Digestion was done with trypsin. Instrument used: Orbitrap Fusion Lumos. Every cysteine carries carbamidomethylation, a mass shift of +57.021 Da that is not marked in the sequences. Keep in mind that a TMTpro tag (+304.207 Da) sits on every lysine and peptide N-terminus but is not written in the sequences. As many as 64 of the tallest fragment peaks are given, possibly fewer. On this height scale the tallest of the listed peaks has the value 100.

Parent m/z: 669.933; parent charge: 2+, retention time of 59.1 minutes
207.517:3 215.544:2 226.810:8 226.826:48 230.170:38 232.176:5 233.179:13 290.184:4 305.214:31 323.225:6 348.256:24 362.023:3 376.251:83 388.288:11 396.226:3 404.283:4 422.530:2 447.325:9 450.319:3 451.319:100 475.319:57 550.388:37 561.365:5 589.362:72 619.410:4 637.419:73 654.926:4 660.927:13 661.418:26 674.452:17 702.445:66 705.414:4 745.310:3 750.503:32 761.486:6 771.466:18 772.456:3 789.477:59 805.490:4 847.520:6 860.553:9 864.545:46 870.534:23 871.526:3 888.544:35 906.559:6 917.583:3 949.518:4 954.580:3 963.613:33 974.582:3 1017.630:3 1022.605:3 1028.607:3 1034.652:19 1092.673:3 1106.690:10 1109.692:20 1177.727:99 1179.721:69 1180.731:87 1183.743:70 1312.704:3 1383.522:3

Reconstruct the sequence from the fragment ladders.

From precursor m/z 669.933 and charge 2+, the neutral mass comes to 1337.851 Da.

y ladder as read from the C-terminus, with water plus a proton (19.018) as the base:
y1 451.319: +432.301 = K(+304.21)
y2 550.388: +99.069 = V
y3 637.419: +87.031 = S
y4 750.503: +113.084 = L/I
y5 864.545: +114.042 = N
y6 963.613: +99.068 = V
From the end of the y ladder to the whole peptide (MH+): 375.25 = A with the terminal +304.21

Reading the b ions from the N-terminus, with a proton (1.007) as the start:
b1 376.251: +375.244 = A with the terminal +304.21
b2 475.319: +99.068 = V
b3 589.362: +114.043 = N
b4 702.445: +113.083 = L/I
b5 789.477: +87.032 = S
b6 888.544: +99.067 = V
Whole peptide (MH+, less water) minus the last b ion: 432.30 = K(+304.21)

The peptide assignment is AVNLSVK, for which the calculated mass is 1337.853 Da. These steps cannot tell L from I.

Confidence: confident
Annotation:
mz,ion
451.319,y1
550.388,y2
637.419,y3
750.503,y4
864.545,y5
963.613,y6
376.251,b1
475.319,b2
589.362,b3
702.445,b4
789.477,b5
888.544,b6
619.410,y3-H2O
847.520,y5-NH3
771.466,b5-H2O
772.456,b5-NH3
870.534,b6-H2O
871.526,b6-NH3
348.256,a1
447.325,a2
561.365,a3
674.452,a4
761.486,a5
860.553,a6
660.927,precursor-H2O++
661.418,precursor-NH3++
305.214,cleaved tag